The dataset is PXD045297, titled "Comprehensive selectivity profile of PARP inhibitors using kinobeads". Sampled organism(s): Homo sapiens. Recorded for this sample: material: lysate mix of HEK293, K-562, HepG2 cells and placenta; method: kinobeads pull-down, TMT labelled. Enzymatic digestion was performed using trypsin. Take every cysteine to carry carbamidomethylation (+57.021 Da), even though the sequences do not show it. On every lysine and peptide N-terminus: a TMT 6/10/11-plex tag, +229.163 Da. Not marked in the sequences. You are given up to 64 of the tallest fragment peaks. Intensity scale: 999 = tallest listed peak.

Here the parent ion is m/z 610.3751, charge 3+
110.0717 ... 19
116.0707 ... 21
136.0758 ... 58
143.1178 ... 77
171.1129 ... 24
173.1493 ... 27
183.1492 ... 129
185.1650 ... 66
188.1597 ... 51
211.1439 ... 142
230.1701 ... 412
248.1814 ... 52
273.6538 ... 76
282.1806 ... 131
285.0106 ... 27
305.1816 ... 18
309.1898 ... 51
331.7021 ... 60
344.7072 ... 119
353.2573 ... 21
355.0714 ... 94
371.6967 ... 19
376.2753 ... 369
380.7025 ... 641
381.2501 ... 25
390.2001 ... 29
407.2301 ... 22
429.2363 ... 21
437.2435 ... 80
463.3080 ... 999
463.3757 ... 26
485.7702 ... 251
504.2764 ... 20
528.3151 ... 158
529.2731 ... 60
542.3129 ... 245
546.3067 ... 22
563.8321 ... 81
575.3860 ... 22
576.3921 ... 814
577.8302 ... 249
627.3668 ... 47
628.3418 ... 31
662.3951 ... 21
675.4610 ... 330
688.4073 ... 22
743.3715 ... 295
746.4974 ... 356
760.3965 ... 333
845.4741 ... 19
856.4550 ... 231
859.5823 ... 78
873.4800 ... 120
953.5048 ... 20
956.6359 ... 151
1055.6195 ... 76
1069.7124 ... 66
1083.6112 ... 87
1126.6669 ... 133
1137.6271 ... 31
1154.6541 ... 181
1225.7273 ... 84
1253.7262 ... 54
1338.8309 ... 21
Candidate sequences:
1. CRVDLPLAVLSK - 0.99
Modified residues: only the fixed ones; Elemental formula: C76[13C]8H147N19[15N]2O21S; Monoisotopic mass: 1828.1010 Da; Bond coverage: 10 of 11; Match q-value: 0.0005; Source protein: dCTP pyrophosphatase 1 (DCTPP1, Q9H773); Location: 110-121; Order not shown by the fragments: V3-D4
Fragment annotation: 143.1178 -> internal AV-CO, 171.1129 -> internal AV, 183.1492 -> internal LP-CO, 211.1439 -> internal LP, 230.1701 -> intact tag, 273.6538 -> b2 2+, 282.1806 -> internal PLA, 371.6967 -> b4-H2O 2+, 376.2753 -> y1, 380.7025 -> b4 2+, 381.2501 -> internal PLAV, 390.2001 -> b1, 437.2435 -> b5 2+, 463.3080 -> y2, 485.7702 -> b6 2+, 529.2731 -> b2-NH3, 542.3129 -> b7 2+, 546.3067 -> b2, 576.3921 -> y3, 577.8302 -> b8 2+, 627.3668 -> b9 2+, 628.3418 -> b3-NH3, 675.4610 -> y4, 743.3715 -> b4-NH3, 746.4974 -> y5, 760.3965 -> b4, 856.4550 -> b5-NH3, 859.5823 -> y6, 873.4800 -> b5, 953.5048 -> b6-NH3, 956.6359 -> y7, 1055.6195 -> a7, 1069.7124 -> y8, 1083.6112 -> b7, 1126.6669 -> a8, 1137.6271 -> b8-NH3, 1154.6541 -> b8, 1225.7273 -> a9, 1253.7262 -> b9